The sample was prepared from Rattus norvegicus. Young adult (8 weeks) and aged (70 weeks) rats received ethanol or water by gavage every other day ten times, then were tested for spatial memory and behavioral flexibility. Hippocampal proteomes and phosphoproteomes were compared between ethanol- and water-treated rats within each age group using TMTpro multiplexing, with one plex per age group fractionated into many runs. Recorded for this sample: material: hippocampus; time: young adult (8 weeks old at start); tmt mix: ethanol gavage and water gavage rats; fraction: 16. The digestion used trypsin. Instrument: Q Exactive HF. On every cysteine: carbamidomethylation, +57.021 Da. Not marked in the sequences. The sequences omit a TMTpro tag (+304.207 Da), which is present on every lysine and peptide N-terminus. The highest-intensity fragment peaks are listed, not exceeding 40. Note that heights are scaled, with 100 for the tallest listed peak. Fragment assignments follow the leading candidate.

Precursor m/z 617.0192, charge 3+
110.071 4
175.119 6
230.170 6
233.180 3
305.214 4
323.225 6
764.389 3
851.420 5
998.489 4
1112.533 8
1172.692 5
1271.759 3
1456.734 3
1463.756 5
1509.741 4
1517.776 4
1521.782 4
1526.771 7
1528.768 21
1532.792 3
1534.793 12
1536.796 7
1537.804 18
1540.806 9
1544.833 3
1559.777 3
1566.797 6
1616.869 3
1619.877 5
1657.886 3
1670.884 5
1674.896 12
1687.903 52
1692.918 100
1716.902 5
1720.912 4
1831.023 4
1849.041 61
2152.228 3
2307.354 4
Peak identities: 1849.04 is prec, 1112.53 is y10, 175.12 is y1, 851.42 is y8, 1172.69 is b5, 305.21 is whole tag, 998.49 is y9, 1271.76 is b6, 764.39 is y7
Proposed sequence: KNFSSVSQSTR
Estimated probability: 90%
Mods: only the fixed ones | Chemical formula: C67[13C]14H135N19[15N]4O25 | Monoisotopic mass: 1848.0351 Da | Mass error: +0.4 ppm | Intensity explained: 23% | Bonds covered: 7 of 10 | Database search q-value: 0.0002 | Source protein: 5-azacytidine induced gene 1 (Predicted), isoform CRA_a (Cep131, A6HLA8) | Protein positions: 229-239 | Precursor neutral mass: 1848.036 Da | Order not fixed by the main ion series: S7-T10